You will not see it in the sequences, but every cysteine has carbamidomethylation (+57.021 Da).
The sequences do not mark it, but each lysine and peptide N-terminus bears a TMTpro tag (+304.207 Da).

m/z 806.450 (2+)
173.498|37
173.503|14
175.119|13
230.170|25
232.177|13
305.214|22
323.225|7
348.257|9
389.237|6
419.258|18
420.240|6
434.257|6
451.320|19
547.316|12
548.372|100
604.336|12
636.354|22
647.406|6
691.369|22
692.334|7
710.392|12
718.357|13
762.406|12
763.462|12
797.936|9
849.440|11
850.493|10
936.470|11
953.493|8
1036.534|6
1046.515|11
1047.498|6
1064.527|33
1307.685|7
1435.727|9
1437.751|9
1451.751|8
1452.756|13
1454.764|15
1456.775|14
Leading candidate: NQGSASSQPK (confidence 99%)
Modified residues: only the fixed ones
Chemical formula: C55[13C]14H116N16[15N]4O23
Explained intensity: 54%
Source protein: LysM and putative peptidoglycan-binding domain-containing protein 1 (Lysmd1, Q5HZA4)
Ion assignments:
173.498|37 (none)
173.503|14 (none)
175.119|13 (none)
230.170|25 (none)
232.177|13 (none)
305.214|22 (intact tag)
323.225|7 (none)
348.257|9 (none)
389.237|6 (none)
419.258|18 (b1)
420.240|6 (none)
434.257|6 (none)
451.320|19 (y1)
547.316|12 (b2)
548.372|100 (y2)
604.336|12 (b3)
636.354|22 (none)
647.406|6 (none)
691.369|22 (b4)
692.334|7 (none)
710.392|12 (none)
718.357|13 (none)
762.406|12 (b5)
763.462|12 (y4)
797.936|9 (precursor-NH3++)
849.440|11 (b6)
850.493|10 (y5)
936.470|11 (b7)
953.493|8 (none)
1036.534|6 (a8)
1046.515|11 (b8-H2O)
1047.498|6 (b8-NH3)
1064.527|33 (b8)
1307.685|7 (none)
1435.727|9 (none)
1437.751|9 (none)
1451.751|8 (none)
1452.756|13 (none)
1454.764|15 (none)
1456.775|14 (none)

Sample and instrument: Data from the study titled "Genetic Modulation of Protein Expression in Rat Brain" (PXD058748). The biological source of the sample is Rattus norvegicus. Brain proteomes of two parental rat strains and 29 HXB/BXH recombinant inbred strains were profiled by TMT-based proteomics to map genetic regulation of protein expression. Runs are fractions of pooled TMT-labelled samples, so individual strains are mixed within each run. Enzyme: trypsin. Acquired on Orbitrap Fusion with HCD.